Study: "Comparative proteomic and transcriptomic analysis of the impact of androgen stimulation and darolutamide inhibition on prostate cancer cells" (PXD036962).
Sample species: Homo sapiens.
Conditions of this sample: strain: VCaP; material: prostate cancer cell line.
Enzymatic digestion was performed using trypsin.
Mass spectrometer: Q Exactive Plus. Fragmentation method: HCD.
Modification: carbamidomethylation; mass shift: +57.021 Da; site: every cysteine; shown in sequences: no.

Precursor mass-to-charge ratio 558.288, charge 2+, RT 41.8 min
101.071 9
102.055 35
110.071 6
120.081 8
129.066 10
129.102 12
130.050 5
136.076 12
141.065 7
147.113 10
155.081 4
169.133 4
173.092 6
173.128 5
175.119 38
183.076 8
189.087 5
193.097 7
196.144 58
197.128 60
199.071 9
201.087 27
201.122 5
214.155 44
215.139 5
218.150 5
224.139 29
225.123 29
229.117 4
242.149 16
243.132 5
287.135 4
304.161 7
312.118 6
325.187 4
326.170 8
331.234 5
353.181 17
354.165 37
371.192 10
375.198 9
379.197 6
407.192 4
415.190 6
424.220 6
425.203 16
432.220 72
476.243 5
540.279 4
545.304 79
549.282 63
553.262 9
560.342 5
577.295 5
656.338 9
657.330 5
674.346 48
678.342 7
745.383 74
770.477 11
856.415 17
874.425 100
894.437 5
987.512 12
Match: QLEAELGAER (prob. 0.99)
Monoisotopic mass: 1114.5619 Da | Bonds covered: 9 of 9 | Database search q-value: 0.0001 | Protein match: Sepiapterin reductase (SPR, P35270) | Location: 49-58 | Protein's organism: Homo sapiens | Precursor neutral mass: 1114.561 Da | Order not shown by the fragments: none
Peak annotations: 101.071 (a1+) | 102.055 (imm E) | 129.066 (internal GA) | 173.092 (internal EA-CO) | 175.119 (y1+) | 183.076 (internal EA-H2O) | 201.087 (internal EA) | 214.155 (a2+) | 215.139 (internal LE-CO) | 224.139 (b2-H2O+) | 225.123 (b2-NH3+) | 242.149 (b2+) | 243.132 (internal LE) | 287.135 (y2-NH3+) | 304.161 (y2+) | 353.181 (b3-H2O+) | 354.165 (b3-NH3+) | 371.192 (b3+) | 375.198 (y3+) | 415.190 (y4-NH3+) | 424.220 (b4-H2O+) | 425.203 (b4-NH3+) | 432.220 (y4+) | 545.304 (y5+) | 549.282 (parent-H2O++) | 553.262 (b5-H2O+) | 656.338 (y6-H2O+) | 674.346 (y6+) | 745.383 (y7+) | 856.415 (y8-H2O+) | 874.425 (y8+) | 987.512 (y9+)